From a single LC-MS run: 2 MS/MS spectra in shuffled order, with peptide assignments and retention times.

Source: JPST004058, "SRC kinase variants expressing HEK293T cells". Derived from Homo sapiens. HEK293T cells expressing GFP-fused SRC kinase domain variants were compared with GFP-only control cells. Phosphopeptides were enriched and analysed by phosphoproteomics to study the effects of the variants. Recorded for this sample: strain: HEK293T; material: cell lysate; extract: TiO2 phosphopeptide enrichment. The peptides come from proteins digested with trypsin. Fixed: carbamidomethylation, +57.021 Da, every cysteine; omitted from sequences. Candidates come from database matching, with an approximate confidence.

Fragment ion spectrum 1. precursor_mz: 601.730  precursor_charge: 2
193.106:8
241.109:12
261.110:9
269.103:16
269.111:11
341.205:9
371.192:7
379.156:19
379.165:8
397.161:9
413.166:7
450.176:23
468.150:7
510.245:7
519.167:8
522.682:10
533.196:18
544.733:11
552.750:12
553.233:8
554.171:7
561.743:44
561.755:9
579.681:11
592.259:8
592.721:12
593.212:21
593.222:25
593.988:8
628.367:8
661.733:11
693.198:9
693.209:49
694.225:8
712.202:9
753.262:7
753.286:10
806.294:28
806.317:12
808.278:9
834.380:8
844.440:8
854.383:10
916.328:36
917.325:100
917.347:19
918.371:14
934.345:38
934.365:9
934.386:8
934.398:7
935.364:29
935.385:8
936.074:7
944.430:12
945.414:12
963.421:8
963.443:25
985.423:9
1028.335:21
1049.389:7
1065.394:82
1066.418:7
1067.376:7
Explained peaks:
450.176: y3+ +CDR
693.209: y4+ +Y[+79.9663]
806.294: y5+ +L
934.345: y6+ +Q
1065.394: y7+ +M
533.196: y7++
269.103: b2+ +HM
397.161: b3+ +Q
510.245: b4+ +L
753.286: b5+ +Y[+79.9663]
1028.335: b7+ +CD
916.328: y6-H2O+
917.325: y6-NH3+
379.156: b3-H2O+
241.109: a2+
552.750: p-H3PO4++
592.721: p-H2O++
593.212: p-NH3++
Best candidate: HMQLY[+79.9663]CDR (prob. 0.99)
RT (min): 18.1

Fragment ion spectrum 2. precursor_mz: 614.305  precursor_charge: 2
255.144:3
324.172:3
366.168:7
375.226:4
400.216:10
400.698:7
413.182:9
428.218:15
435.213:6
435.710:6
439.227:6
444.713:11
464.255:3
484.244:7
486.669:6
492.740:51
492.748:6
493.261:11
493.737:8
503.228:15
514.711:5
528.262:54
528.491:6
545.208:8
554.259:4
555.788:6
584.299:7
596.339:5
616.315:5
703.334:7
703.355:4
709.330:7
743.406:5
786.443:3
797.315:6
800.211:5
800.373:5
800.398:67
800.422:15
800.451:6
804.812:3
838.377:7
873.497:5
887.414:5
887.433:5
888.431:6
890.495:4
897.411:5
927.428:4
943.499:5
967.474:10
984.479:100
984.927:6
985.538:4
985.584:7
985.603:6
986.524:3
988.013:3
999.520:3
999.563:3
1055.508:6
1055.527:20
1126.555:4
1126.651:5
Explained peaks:
503.228: y3+ +LY[+79.9663]K
616.315: y4+ +L
703.334: y5+ +S
800.398: y6+ +P
400.698: y6++
887.433: y7+ +S
984.479: y8+ +P
492.740: y8++
1055.508: y9+ +A
528.262: y9++
1126.555: y10+ +A
428.218: b5+
435.213: y7-H2O++
435.710: y7-NH3++
400.216: a5+
Best candidate: TAAPSPSLLY[+79.9663]K (prob. 0.99)
RT (min): 31.3